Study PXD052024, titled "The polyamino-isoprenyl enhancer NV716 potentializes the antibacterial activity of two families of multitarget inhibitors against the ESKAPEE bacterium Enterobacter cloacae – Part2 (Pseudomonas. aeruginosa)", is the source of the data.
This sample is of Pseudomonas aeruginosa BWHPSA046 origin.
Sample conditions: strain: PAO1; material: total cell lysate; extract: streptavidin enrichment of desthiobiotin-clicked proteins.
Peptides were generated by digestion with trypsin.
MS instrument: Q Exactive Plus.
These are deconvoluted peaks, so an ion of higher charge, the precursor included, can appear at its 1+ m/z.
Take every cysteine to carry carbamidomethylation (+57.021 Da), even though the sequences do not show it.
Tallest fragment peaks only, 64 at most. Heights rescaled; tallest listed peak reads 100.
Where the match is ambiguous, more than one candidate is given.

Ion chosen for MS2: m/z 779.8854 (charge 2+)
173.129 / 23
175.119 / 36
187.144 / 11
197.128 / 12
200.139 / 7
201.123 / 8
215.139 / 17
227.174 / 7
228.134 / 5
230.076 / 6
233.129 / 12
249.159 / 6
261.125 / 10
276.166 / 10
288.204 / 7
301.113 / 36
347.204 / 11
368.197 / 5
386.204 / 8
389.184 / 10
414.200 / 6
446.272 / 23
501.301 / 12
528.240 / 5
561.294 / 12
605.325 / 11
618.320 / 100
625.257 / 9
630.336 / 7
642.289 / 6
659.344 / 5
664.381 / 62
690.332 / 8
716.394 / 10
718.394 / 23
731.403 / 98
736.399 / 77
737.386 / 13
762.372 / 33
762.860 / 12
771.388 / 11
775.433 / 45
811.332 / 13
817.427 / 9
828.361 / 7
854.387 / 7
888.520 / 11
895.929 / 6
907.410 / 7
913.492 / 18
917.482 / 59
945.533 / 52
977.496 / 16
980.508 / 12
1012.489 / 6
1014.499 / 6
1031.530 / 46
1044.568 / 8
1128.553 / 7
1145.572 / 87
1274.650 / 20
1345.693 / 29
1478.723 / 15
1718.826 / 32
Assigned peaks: 175.119 y1 +R, 276.166 y2 +T, 347.204 y3 +A, 446.272 y4 +V, 561.294 y5 +D, 618.320 y6 +G, 731.403 y7 +L, 917.482 y8 +W, 1031.530 y9 +N, 1145.572 y10 +N, 301.113 b3 +ADN, 414.200 b4 +L, 528.240 b5 +N, 642.289 b6 +N, 828.361 b7 +W, 1014.499 y9-NH3, 1128.553 y10-NH3, 625.257 b6-NH3, 811.332 b7-NH3, 386.204 a4, 200.139 internal-NL-CO, 228.134 internal-NL, 230.076 internal-DN
Rank 1: ADNLNNWLGDVATR (0.99)
Elemental formula: C66H103N21O23
Mass error: +1.7 ppm
Bond coverage: 11 of 13
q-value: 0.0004
Measured neutral mass: 1557.756 Da